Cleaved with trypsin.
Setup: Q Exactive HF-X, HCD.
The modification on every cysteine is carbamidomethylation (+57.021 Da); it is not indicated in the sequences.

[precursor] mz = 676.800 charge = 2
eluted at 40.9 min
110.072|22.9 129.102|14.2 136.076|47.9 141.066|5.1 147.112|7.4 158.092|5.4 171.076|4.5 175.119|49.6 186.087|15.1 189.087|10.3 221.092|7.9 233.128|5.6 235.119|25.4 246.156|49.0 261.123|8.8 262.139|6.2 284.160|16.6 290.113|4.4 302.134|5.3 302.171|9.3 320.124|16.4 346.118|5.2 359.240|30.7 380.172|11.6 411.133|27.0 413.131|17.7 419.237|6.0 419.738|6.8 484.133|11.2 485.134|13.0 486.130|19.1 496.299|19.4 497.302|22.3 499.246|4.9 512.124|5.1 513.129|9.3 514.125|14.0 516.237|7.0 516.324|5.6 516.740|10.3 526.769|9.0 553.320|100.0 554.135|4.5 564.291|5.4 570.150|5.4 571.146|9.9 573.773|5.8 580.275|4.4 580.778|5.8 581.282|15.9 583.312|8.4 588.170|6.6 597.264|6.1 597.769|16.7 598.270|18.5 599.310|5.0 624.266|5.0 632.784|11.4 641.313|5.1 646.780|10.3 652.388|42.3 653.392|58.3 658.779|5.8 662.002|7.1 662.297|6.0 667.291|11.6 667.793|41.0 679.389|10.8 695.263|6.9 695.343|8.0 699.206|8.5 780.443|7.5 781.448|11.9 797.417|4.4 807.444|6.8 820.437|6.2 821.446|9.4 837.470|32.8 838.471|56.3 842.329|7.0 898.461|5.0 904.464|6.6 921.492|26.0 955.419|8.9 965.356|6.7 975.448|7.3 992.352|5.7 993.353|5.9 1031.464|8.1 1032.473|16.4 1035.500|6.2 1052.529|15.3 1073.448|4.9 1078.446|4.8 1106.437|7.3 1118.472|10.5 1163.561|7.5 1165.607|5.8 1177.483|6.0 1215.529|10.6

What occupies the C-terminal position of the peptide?
Lysine, i.e. K.

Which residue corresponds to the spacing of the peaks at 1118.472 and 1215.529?
A difference of 97.057 is observed; it matches proline (P), residue mass 97.053.

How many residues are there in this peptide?
Residue count: 11.

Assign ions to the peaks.
m/z 147.11: y1 +K
m/z 262.14: y2 +D
m/z 695.26: y6
m/z 842.33: y7 +F
m/z 955.42: y8 +L
m/z 1118.47: y9 +Y
m/z 1215.53: y10 +P
m/z 235.12: b2 +HP
m/z 129.10: y1-18
m/z 380.17: b3-18
m/z 1073.45: b9-18
m/z 667.79: parent-18^2
m/z 110.07: H immonium
m/z 136.08: Y immonium

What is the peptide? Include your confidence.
{"HPYLFSCGEDK": 0.99}

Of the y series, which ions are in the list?
y1, y2, y6, y7, y8, y9 and y10.